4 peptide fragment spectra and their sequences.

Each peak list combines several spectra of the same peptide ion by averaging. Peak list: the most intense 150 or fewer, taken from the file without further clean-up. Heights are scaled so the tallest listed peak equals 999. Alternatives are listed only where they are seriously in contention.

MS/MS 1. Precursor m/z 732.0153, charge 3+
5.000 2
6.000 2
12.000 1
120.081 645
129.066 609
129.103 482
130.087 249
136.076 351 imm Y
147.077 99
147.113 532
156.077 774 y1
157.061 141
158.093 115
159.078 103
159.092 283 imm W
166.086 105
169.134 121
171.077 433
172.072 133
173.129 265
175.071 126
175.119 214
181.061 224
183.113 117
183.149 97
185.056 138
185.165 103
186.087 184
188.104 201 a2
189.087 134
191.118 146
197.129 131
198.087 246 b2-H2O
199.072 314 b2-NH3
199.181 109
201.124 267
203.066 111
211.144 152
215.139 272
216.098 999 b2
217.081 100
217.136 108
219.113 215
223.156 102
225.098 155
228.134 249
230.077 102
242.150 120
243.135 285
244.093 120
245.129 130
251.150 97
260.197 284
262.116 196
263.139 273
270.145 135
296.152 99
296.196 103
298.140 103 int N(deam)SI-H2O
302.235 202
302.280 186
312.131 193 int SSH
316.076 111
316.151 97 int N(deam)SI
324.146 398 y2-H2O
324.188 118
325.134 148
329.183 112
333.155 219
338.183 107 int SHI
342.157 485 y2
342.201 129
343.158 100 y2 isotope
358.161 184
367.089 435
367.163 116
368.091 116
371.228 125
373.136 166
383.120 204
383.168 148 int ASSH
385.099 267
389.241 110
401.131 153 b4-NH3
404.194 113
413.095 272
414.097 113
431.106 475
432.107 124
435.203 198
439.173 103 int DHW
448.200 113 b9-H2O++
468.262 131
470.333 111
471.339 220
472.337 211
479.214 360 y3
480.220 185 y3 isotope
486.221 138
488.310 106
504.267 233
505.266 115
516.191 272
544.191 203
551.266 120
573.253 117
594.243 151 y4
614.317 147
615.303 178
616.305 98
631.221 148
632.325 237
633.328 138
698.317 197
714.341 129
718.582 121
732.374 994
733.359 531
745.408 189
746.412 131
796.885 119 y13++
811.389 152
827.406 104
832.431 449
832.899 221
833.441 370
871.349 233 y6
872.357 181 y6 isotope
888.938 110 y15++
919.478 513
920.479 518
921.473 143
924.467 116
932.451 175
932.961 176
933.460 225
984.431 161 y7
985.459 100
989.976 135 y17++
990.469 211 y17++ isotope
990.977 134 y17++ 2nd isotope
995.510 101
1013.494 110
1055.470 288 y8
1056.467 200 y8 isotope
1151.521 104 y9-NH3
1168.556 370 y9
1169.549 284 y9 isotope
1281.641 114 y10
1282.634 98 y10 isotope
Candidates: {"TNN(deam)SIASSHILALNYDHWH": "near certain, 98%"}
Modified residues: deamidation on N3
Share of listed intensity explained: 28%
Bonds covered: 12 of 18

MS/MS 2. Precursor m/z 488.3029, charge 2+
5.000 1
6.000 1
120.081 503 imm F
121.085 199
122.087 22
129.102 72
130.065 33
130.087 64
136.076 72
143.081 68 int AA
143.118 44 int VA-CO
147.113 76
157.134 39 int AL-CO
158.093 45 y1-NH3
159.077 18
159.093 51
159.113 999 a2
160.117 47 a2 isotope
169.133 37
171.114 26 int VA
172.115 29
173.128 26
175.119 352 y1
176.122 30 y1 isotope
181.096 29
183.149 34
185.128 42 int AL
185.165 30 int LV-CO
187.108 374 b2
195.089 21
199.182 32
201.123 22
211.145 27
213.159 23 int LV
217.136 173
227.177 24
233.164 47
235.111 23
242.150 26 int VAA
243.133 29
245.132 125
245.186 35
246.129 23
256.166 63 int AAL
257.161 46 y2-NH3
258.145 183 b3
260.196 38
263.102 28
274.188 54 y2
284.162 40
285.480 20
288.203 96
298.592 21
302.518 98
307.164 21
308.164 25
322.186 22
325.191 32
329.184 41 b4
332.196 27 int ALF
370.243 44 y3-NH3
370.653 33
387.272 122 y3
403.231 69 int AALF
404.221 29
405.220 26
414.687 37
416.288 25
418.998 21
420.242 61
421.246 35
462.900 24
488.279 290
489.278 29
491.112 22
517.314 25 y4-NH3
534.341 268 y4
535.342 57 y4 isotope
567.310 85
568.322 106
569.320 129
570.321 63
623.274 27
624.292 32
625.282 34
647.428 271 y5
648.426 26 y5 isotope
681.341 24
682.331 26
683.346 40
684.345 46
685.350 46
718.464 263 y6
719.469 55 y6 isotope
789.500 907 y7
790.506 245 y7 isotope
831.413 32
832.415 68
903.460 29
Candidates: {"SVAALFLVR": "near certain, 99%"}
Modified residues: none
Share of listed intensity explained: 63%
Bonds covered: 7 of 8

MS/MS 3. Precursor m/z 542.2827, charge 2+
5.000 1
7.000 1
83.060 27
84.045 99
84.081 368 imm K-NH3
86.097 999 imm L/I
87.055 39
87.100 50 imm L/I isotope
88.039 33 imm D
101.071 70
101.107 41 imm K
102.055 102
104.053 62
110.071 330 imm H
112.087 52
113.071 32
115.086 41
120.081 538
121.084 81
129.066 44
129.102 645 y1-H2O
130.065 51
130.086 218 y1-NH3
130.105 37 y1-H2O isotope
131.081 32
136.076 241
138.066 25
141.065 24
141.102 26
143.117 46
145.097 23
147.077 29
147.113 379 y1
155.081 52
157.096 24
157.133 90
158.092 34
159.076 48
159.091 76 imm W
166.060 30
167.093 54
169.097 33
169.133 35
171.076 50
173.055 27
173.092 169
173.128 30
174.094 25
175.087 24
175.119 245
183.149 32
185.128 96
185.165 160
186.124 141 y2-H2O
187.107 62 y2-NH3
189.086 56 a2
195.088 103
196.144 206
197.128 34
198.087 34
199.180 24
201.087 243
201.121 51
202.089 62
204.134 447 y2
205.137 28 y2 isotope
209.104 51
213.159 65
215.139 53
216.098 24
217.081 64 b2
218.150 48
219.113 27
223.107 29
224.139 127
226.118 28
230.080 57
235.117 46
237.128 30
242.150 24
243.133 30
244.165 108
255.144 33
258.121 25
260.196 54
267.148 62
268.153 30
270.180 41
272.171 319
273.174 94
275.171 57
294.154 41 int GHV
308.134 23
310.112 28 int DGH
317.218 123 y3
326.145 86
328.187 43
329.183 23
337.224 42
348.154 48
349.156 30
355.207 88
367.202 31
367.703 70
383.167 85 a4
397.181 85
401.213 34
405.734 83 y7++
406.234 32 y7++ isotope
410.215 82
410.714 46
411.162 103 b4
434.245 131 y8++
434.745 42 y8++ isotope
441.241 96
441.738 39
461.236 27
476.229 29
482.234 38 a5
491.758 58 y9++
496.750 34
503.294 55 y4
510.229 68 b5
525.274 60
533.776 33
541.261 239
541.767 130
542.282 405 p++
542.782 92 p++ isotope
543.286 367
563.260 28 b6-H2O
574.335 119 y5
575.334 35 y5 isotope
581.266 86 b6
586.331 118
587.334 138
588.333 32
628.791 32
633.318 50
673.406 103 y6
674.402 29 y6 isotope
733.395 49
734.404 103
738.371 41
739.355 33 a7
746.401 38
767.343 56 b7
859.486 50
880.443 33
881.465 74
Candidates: {"TDGHVAWLGK": "near certain, 99%"}
Modified residues: none
Share of listed intensity explained: 43%
Bonds covered: 9 of 9

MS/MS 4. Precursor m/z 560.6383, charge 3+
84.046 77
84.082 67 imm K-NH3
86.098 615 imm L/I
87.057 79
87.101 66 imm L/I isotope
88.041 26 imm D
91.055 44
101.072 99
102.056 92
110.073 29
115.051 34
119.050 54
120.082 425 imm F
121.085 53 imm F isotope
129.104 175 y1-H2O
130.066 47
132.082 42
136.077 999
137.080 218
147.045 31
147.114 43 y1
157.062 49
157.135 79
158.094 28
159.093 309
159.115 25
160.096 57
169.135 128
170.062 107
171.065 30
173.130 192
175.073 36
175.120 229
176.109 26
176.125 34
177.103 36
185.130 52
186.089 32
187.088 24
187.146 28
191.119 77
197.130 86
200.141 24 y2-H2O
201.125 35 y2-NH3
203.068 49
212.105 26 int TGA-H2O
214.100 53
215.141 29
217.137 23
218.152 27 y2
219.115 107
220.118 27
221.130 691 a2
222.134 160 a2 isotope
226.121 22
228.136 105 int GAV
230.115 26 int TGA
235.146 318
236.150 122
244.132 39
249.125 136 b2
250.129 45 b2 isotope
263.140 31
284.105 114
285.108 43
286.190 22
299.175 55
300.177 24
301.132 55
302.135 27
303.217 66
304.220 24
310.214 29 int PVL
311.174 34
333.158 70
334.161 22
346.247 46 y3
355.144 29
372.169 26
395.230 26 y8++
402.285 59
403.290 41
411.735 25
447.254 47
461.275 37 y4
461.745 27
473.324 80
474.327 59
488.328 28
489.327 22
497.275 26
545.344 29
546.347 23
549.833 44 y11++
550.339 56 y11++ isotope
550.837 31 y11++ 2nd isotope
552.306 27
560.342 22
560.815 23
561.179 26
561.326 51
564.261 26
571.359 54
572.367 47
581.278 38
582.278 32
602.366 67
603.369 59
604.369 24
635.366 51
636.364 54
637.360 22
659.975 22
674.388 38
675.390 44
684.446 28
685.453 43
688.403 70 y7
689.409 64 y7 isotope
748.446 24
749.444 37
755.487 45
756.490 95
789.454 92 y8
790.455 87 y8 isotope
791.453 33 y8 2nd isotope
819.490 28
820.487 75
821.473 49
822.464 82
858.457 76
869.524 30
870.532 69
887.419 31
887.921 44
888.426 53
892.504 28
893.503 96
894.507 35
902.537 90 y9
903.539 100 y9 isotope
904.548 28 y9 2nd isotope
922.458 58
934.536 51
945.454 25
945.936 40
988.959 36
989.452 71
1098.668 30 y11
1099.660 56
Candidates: {"TFFAN(deam)PVLTGAVDKAK": "near certain, 99%"}
Modified residues: deamidation on N5
Share of listed intensity explained: 33%
Bonds covered: 9 of 15

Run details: In terms of species, the sample is from Escherichia coli. How were the ions fragmented? By HCD.